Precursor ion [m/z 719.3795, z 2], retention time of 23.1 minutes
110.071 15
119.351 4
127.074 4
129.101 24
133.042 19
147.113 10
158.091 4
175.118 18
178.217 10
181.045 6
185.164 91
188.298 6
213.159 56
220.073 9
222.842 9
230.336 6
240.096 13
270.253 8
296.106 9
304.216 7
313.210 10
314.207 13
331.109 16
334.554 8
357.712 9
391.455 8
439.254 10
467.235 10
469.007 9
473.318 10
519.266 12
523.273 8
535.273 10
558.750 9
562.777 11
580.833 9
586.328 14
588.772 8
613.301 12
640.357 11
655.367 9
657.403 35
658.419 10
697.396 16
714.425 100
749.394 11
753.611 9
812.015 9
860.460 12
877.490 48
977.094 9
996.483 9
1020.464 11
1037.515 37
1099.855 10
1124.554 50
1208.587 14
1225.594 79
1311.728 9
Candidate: IVTSC[Carbamidomethyl]YGPSGRLK
Match confidence: confident
Runners-up: -
Molecular formula: C62H104N18O19S | Mass error: -0.1 ppm | Explained intensity: 64% | Bond coverage: 8 of 12 | Measured neutral mass: 1436.744 Da | Order taken from the database: I1-V2, P8-S9, G10-L12
Ions assigned: y1-H2O = 129.101, Imm-C(cam) = 133.042, y1 = 147.113, a2 = 185.164, b2 = 213.159, b3 = 314.207, y7(2+) = 357.712, y8(2+) = 439.254, y4 = 473.318, y9(2+) = 519.266, y10(2+) = 562.777, y11(2+) = 613.301, y6 = 657.403, y7-NH3 = 697.396, y7 = 714.425, y8-NH3 = 860.460, y8 = 877.490, y9 = 1037.515, y10 = 1124.554, y11 = 1225.594

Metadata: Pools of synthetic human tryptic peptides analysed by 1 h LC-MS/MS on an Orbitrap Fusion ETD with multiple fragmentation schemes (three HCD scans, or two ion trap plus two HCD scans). Sample conditions: run type: standard. Fragmented using HCD. These are synthetic peptides, not a digest.